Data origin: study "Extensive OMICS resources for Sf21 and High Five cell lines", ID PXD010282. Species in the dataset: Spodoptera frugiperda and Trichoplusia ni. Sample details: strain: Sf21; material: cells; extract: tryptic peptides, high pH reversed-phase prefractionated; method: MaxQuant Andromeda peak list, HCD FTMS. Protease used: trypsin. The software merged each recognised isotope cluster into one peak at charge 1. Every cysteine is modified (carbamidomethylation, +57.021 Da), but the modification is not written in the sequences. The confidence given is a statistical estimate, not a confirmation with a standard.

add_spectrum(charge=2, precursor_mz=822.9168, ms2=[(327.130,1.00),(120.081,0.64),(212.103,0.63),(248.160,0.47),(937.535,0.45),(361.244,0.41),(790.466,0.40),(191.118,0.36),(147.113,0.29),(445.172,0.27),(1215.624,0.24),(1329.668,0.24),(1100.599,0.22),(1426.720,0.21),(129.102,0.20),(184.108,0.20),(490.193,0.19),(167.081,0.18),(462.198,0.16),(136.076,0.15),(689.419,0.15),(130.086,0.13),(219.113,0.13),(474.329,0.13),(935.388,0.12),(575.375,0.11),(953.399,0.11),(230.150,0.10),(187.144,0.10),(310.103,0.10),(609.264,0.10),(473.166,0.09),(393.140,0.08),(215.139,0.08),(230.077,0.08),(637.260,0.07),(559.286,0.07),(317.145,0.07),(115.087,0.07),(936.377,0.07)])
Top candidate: FAPNDYFTNTILTK - almost certain
PTMs: none | Elemental formula: C77H113N17O23 | Explained intensity: 85% | Bonds covered: 12 of 13 | Observed mass: 1643.819 Da | Cleavage: one end was not made by the enzyme | Order taken from the database: F1-A2
Ion assignments:
imm(F): 120.081
y(1)-H2O: 129.102
y(1)-NH3: 130.086
imm(Y): 136.076
y(1): 147.113
internal PN-CO: 184.108
internal TI-CO: 187.144
a(2): 191.118
internal PN: 212.103
internal TI: 215.139
b(2): 219.113
internal ND: 230.077
y(2)-H2O: 230.150
y(2): 248.160
internal TNT: 317.145
internal PND: 327.130
y(3): 361.244
internal NDY: 393.140
y(4): 474.329
internal PNDY: 490.193
y(5): 575.375
internal PNDYF: 637.260
y(6): 689.419
y(7): 790.466
y(8): 937.535
y(9): 1100.599
y(10): 1215.624
y(11): 1329.668
y(12): 1426.720